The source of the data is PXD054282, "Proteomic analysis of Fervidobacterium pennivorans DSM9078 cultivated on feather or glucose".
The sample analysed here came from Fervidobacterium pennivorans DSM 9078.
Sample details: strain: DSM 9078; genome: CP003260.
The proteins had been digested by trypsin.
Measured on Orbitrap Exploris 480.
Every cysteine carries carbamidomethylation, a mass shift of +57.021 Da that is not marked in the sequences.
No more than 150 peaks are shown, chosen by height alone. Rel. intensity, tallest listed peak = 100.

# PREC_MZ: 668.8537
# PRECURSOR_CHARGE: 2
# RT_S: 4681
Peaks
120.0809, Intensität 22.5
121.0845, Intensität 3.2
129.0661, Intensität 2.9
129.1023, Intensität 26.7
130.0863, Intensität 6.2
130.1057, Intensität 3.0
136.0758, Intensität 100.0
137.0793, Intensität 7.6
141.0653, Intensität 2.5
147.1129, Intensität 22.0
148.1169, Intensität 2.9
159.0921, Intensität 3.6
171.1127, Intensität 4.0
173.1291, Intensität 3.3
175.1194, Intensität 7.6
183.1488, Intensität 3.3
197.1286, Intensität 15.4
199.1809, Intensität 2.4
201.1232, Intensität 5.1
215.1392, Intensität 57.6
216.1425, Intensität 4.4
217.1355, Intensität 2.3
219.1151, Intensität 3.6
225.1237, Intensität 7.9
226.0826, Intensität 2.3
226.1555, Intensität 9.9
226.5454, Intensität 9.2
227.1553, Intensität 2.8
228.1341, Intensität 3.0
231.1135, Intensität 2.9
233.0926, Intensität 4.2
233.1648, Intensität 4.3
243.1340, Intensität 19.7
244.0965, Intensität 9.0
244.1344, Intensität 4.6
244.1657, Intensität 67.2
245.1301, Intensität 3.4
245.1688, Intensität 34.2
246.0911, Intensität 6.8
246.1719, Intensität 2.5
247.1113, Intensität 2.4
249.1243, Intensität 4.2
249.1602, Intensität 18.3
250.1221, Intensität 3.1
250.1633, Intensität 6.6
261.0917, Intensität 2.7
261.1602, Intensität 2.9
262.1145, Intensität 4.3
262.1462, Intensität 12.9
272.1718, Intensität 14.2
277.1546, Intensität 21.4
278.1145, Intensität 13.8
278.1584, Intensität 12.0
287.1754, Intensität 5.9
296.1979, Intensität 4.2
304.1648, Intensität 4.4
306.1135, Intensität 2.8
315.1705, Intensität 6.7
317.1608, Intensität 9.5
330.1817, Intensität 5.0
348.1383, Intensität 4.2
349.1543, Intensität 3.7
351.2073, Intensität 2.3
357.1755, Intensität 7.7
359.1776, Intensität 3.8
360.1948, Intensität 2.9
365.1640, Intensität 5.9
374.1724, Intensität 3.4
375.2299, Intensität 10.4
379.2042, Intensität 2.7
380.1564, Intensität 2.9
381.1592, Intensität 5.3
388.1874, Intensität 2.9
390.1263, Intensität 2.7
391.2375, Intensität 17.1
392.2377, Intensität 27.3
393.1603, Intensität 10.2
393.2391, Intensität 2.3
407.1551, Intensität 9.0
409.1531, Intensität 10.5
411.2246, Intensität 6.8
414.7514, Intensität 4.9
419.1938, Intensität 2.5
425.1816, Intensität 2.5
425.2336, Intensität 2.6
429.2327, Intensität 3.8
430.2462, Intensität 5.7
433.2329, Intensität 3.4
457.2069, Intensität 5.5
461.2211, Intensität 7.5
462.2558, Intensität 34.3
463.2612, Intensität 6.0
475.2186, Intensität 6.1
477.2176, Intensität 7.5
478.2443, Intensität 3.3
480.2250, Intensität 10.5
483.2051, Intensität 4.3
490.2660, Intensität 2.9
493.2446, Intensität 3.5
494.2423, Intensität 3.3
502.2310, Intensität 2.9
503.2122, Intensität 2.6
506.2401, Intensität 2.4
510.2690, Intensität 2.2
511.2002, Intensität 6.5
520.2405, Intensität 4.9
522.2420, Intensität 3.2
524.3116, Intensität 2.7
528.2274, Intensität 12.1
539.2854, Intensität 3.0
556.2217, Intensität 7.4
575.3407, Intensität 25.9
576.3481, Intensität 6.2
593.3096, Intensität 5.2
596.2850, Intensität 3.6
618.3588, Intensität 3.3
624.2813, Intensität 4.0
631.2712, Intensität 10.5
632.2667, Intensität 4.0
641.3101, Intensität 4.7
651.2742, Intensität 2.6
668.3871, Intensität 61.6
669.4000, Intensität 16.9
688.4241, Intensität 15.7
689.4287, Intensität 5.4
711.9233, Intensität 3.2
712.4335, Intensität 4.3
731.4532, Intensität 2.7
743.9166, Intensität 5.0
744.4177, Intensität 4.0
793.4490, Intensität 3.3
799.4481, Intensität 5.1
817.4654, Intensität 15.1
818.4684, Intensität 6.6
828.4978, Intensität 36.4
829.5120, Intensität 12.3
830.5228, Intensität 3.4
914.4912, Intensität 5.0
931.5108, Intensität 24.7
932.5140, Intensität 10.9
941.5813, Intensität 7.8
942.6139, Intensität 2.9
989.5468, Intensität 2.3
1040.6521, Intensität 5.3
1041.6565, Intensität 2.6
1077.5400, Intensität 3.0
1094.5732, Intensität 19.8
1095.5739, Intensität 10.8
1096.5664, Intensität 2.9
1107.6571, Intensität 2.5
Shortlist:
#1 ELYNEIISLDK	0.50
#2 ELYNEILSLDK	0.50
Precursor neutral mass: 1335.693 Da
Fragment matches (best match): 129.10 -> y1-H2O, 130.09 -> y1-NH3, 130.11 -> y1-H2O isotope, 136.08 -> imm. Y, 137.08 -> imm. Y isotope, 147.11 -> y1, 148.12 -> y1 isotope, 215.14 -> a2, 216.14 -> a2 isotope, 225.12 -> b2-H2O, 243.13 -> b2, 357.18 -> internal NEI, 388.19 -> b3-H2O, 407.16 -> internal YNE, 429.23 -> internal ISLD, 462.26 -> y4, 463.26 -> y4 isotope, 502.23 -> b4-H2O, 503.21 -> b4-NH3, 520.24 -> b4, 575.34 -> y5, 576.35 -> y5 isotope, 631.27 -> b5-H2O, 688.42 -> y6, 689.43 -> y6 isotope, 817.47 -> y7, 818.47 -> y7 isotope, 914.49 -> y8-NH3, 931.51 -> y8, 932.51 -> y8 isotope, 1077.54 -> y9-NH3, 1094.57 -> y9, 1095.57 -> y9 isotope